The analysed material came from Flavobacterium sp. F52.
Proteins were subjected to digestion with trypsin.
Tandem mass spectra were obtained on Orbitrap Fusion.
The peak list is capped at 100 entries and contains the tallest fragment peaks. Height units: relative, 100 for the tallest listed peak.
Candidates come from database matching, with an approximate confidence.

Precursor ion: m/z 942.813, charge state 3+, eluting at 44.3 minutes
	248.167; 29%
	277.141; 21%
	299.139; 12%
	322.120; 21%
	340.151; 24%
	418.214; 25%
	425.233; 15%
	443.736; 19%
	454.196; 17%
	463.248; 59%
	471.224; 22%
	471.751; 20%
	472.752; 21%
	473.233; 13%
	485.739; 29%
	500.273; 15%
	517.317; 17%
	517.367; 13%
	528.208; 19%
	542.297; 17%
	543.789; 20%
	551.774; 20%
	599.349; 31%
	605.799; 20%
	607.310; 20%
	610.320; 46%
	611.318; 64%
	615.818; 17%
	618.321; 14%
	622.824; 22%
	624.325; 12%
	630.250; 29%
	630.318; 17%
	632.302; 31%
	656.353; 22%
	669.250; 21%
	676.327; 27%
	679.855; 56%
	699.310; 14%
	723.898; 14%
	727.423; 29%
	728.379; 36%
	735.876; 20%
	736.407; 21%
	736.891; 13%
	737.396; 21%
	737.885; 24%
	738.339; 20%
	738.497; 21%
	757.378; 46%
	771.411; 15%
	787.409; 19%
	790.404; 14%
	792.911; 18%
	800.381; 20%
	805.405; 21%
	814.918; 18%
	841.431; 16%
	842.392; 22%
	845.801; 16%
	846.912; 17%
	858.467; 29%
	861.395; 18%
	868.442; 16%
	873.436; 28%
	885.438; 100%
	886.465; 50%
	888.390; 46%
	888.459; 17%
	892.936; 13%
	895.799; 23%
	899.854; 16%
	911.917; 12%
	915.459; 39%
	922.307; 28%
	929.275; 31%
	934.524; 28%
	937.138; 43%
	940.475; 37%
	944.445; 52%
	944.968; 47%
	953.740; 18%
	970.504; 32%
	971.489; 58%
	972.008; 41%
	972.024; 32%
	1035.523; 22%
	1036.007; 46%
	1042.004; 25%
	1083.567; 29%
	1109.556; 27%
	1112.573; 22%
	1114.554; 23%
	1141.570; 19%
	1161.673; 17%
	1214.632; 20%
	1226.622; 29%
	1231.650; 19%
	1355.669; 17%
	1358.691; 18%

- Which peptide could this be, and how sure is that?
  #1 KIEEVQNEIFQLENNIQFFTNTK: 99%

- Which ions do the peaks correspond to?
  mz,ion
463.248,y4
485.739,b8 2+
500.273,b4
542.297,b9 2+
599.349,b5
607.310,b10-NH3 2+
610.320,y5
615.818,b10 2+
679.855,b11 2+
736.407,b12 2+
757.378,y6
790.404,y13-NH3 2+
841.431,b7
885.438,y7
937.138,prec-NH3 3+
971.489,b16 2+
1035.523,b17 2+
1042.004,y17-NH3 2+
1083.567,b9
1112.573,y9
1114.554,y18 2+
1226.622,y10
1355.669,y11
1358.691,b11

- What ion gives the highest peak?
  The identity of the m/z 885.438 peak is y7: the last 7 residues (QFFTNTK), charge 1+.

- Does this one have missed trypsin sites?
  1 missed: after K1.

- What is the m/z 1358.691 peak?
  The signal at m/z 1358.691 corresponds to b11, namely the first 11 residues (KIEEVQNEIFQ), charge 1+.

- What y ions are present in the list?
  y4, y5, y6, y7, y9, y10, y11 and y18.